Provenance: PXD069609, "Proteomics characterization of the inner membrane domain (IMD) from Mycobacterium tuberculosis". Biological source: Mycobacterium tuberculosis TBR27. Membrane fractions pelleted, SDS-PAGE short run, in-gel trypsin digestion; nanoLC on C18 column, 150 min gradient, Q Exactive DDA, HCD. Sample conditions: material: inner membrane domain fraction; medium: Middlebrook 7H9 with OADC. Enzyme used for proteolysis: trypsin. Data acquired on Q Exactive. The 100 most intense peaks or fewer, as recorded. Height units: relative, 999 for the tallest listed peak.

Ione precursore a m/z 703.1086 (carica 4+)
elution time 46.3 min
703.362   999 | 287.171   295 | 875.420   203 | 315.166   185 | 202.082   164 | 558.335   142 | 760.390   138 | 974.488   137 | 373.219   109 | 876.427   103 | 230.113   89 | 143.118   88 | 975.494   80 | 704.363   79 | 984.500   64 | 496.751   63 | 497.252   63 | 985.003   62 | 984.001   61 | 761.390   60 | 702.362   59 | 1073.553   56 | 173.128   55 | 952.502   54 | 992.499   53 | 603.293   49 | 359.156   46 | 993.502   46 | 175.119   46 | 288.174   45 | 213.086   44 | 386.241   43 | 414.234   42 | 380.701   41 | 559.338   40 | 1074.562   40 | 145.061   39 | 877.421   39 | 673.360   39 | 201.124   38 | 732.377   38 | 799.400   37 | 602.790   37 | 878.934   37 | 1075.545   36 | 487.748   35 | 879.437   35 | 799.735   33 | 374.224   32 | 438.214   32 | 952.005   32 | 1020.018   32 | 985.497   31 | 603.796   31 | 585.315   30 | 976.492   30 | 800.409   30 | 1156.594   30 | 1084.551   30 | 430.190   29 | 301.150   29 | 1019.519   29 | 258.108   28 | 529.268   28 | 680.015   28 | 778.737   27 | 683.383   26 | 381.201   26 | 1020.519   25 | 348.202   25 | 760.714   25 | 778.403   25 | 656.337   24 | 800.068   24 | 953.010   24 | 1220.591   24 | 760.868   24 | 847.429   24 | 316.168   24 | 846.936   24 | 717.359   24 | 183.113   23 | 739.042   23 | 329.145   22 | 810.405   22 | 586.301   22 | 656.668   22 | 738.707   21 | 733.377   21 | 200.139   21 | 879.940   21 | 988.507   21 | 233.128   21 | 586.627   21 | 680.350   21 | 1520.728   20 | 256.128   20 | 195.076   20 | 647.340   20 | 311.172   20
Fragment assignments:
mz,ion
145.061,b2
173.128,int VT-CO
175.119,y1
183.113,int VT-H2O
201.124,int VT
202.082,b3
230.113,int TQ
258.108,int QE
287.171,a4
288.174,a4 iso1
301.150,int VSN
315.166,b4
316.168,b4 iso1
329.145,int QEA
348.202,int PIH
359.156,int TQE
373.219,y3
374.224,y3 iso1
380.701,y7^2+
381.201,y7^2+ iso1
386.241,a5
414.234,b5
430.190,int TQEA
438.214,y8^2+
487.748,y9^2+
558.335,y5
559.338,y5 iso1
656.337,y18^3+
656.668,y18^3+ iso1
673.360,y6
680.015,y19^3+
680.350,y19^3+ iso1
717.359,y13^2+
760.390,y7
760.868,y14^2+
761.390,y7 iso1
778.403,y15-CH4SO^2+
799.400,y22^3+
799.735,y22^3+ iso1
800.068,y22^3+ iso2
800.409,y22^3+ iso3
810.405,y15^2+
846.936,y16-CH4SO^2+
847.429,y16-CH4SO^2+ iso1
875.420,y8
876.427,y8 iso1
877.421,y8 iso2
878.934,y16^2+
879.437,y16^2+ iso1
879.940,y16^2+ iso2
952.005,y18-CH4SO^2+
952.502,y18-CH4SO^2+ iso1
953.010,y18-CH4SO^2+ iso2
974.488,y9
975.494,y9 iso1
976.492,y9 iso2
984.001,y18^2+
984.500,y18^2+ iso1
985.003,y18^2+ iso2
985.497,y18^2+ iso3
1019.519,y19^2+
1020.018,y19^2+ iso1
1020.519,y19^2+ iso2
1073.553,y10
1074.562,y10 iso1
1156.594,y11-CH4SO
1220.591,y11
1520.728,y14
Shortlist:
* SGGIVTQEAPIHVSNVM(ox)VVDSDGKPTR (0.99)
Modified residues: oxidation on M17
Chemical formula: C118H197N35O42S
Share of listed intensity explained: 63%
Bonds covered: 19 of 26
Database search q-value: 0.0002
Protein match: Large ribosomal subunit protein uL24 (rplX, P9WHB7)
Organism: Mycobacterium tuberculosis
Order not fixed by the main ion series: S1-G2, T6-E8, P10-I11, N15-V16, G23-K24, P25-T26